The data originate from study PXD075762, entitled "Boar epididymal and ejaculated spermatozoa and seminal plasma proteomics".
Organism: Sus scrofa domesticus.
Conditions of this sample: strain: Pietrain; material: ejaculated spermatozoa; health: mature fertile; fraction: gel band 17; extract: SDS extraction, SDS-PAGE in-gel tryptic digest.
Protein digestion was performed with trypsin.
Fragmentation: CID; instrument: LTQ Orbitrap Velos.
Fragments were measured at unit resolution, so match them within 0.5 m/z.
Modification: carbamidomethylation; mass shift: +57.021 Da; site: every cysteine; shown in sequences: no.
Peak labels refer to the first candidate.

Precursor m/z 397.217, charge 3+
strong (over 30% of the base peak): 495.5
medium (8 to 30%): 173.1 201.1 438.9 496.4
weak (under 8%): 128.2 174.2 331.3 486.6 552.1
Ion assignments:
331.3  y3 +LAK
438.9  y7^2+
495.5  y8^2+ +I
201.1  b2 +SL
173.1  a2
Candidate sequences:
1. SLINRCDLAK | almost certain
Calculated mass: 1188.6285 Da
Matched intensity: 89%
Protein's organism: Sus scrofa
Neutral mass: 1188.629 Da
Peptide ends: one end was not made by the enzyme
Order not fixed by the main ion series: S1-L2, N4-D7, L8-K10